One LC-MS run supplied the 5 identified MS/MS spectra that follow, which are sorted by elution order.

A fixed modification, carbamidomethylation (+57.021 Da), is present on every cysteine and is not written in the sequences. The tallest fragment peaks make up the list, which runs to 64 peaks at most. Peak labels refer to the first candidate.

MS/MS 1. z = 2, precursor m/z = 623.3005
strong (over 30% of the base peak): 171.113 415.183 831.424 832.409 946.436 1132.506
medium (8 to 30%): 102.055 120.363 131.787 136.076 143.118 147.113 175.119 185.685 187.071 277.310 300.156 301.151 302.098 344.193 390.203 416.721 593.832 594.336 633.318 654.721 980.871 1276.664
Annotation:
m/z 102.055: immonium E
m/z 143.118: a2
m/z 147.113: y1
m/z 171.113: b2
m/z 187.071: GE internal
m/z 300.156: b3
m/z 302.098: GED internal
m/z 415.183: b4
m/z 633.318: y5
m/z 831.424: y7
m/z 946.436: y8
m/z 1132.506: y10
Match: IGEDPTTQQEK (prob. 0.90)
Molecular formula: C51H84N14O22
Bond coverage: 6 of 10

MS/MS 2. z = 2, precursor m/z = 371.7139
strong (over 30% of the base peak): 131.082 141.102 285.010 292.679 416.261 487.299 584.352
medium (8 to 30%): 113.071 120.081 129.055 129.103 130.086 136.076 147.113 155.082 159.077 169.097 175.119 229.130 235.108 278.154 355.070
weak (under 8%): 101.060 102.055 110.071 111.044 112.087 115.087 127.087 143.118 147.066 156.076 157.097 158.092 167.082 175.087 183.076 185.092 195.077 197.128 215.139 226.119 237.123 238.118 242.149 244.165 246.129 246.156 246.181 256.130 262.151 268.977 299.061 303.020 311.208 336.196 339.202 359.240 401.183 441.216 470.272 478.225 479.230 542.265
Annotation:
m/z 112.087: immonium R-NH3
m/z 131.082: a2
m/z 141.102: PA-CO internal
m/z 157.097: SP-CO internal
m/z 158.092: y1-NH3
m/z 159.077: b2
m/z 167.082: SP-H2O internal
m/z 169.097: PA internal
m/z 175.119: y1
m/z 185.092: SP internal
m/z 226.119: PAG internal
m/z 229.130: y2-NH3
m/z 238.118: b3-H2O
m/z 242.149: AGI internal
m/z 246.156: y2
m/z 256.130: b3
m/z 292.679: y6++
m/z 336.196: y7++
m/z 339.202: PAGI internal
m/z 359.240: y3
m/z 416.261: y4
m/z 470.272: y5-NH3
m/z 487.299: y5
m/z 584.352: y6
Match: ASPAGIAR (prob. 0.98)
Molecular formula: C31H55N11O10
Bond coverage: 7 of 7

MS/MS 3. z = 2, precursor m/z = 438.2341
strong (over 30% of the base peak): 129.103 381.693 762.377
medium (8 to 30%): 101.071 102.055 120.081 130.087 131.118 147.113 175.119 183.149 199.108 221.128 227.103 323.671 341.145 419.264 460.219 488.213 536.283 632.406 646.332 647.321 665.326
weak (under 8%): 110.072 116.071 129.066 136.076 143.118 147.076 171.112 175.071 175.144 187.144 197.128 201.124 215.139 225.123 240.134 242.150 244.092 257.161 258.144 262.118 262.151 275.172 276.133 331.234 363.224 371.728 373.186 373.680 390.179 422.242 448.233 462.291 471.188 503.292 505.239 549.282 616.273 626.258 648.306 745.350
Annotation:
m/z 101.071: immonium Q
m/z 102.055: immonium E
m/z 120.081: immonium F
m/z 129.103: y1-H2O
m/z 130.087: y1-NH3
m/z 147.113: y1
m/z 183.149: a2
m/z 199.108: PE-CO internal
m/z 227.103: PE internal
m/z 244.092: EN internal
m/z 257.161: y2-H2O
m/z 258.144: y2-NH3
m/z 262.118: NF internal
m/z 275.172: y2
m/z 276.133: FQ internal
m/z 341.145: PEN internal
m/z 381.693: y6++
m/z 390.179: NFQ internal
m/z 422.242: y3
m/z 488.213: PENF internal
m/z 536.283: y4
m/z 616.273: PENFQ internal
m/z 647.321: y5-H2O
m/z 665.326: y5
m/z 745.350: y6-NH3
m/z 762.377: y6
Match: LPENFQK (prob. 0.98)
Molecular formula: C40H62N10O12
Bond coverage: 6 of 6

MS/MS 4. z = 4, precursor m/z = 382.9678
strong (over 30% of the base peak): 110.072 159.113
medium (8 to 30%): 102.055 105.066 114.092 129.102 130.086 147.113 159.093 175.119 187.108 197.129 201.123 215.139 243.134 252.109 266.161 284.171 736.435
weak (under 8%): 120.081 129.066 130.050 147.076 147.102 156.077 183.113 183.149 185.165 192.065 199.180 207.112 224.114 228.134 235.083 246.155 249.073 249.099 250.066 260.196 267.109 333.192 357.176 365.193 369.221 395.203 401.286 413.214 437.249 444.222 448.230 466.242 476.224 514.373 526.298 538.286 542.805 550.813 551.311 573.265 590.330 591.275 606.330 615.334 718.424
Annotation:
m/z 102.055: immonium E
m/z 110.072: immonium H
m/z 129.102: y1-H2O
m/z 130.086: y1-NH3
m/z 147.113: y1
m/z 159.113: a2
m/z 187.108: b2
m/z 207.112: y3++
m/z 215.139: IE-CO internal
m/z 224.114: NH-CO internal
m/z 228.134: IN internal
m/z 243.134: IE internal
m/z 249.099: EH-H2O internal
m/z 252.109: NH internal
m/z 266.161: y2-H2O
m/z 267.109: EH internal
m/z 284.171: y2
m/z 357.176: EIN internal
m/z 365.193: INH internal
m/z 395.203: y3-H2O
m/z 413.214: y3
m/z 437.249: y7++
m/z 526.298: y4
m/z 550.813: y9++
m/z 590.330: PLIEH internal
m/z 606.330: y10-H2O++
m/z 615.334: y10++
m/z 718.424: y6-H2O
m/z 736.435: y6
Match: SVIEINHPLIEHK (prob. 0.99)
Molecular formula: C69H113N19O20
Bond coverage: 9 of 12

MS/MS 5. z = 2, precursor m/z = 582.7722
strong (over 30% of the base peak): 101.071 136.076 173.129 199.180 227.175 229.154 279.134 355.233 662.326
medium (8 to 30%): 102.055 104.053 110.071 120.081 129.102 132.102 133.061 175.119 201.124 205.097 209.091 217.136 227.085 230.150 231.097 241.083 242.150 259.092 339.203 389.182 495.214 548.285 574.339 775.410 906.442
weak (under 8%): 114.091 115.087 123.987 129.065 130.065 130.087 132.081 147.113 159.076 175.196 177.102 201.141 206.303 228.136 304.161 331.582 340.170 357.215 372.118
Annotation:
m/z 102.055: a1
m/z 104.053: immonium M
m/z 175.119: y1
m/z 231.097: a2
m/z 241.083: b2-H2O
m/z 259.092: b2
m/z 304.161: y2
m/z 372.118: b3-H2O
m/z 548.285: y4
m/z 662.326: y5
m/z 775.410: y6
m/z 906.442: y7
Match: EEMLNMIER (prob. 0.95)
Molecular formula: C47H81N13O17S2
Bond coverage: 6 of 8

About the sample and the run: Digestion of the proteins employed trypsin. Spectra from Q Exactive HF, fragmentation method HCD.